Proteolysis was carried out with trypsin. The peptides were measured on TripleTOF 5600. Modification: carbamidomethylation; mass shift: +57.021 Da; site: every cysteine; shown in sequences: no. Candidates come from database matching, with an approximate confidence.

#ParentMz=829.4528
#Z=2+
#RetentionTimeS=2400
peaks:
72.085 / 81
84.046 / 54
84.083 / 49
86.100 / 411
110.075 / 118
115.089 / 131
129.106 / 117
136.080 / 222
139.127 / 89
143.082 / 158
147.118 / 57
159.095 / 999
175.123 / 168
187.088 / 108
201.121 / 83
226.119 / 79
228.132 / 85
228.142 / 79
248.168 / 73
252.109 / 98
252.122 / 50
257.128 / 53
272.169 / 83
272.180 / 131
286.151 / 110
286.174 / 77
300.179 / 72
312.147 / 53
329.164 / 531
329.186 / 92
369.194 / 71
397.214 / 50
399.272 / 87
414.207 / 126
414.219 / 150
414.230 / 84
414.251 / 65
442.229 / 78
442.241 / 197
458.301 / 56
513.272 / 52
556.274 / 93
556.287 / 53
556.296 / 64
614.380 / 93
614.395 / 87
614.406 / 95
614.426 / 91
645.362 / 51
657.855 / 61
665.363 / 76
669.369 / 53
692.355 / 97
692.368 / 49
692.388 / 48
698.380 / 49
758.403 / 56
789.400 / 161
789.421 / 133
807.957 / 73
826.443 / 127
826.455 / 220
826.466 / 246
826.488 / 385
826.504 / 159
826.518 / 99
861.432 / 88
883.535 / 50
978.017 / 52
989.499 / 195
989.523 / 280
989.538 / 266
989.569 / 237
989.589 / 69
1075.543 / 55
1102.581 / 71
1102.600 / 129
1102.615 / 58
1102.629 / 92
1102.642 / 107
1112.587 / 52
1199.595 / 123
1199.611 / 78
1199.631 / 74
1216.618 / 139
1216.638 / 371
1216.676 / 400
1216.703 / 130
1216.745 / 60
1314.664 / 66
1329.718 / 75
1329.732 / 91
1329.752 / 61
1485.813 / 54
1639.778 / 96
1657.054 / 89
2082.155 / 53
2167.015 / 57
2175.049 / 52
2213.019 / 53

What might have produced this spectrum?
[Carbamyl]-VWINIYPDRPLTK
Certainty: high, 90%

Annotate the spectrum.
143.082  b1
329.164  b2
414.251  a3
442.241  b3
458.301  y4
556.287  b4
614.395  y5
669.369  b5
826.488  y7
989.538  y8
1102.629  y9
1199.631  y10-NH3
1216.676  y10
1329.752  y11

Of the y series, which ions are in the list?
y4, y5, y7, y8, y9, y10 and y11.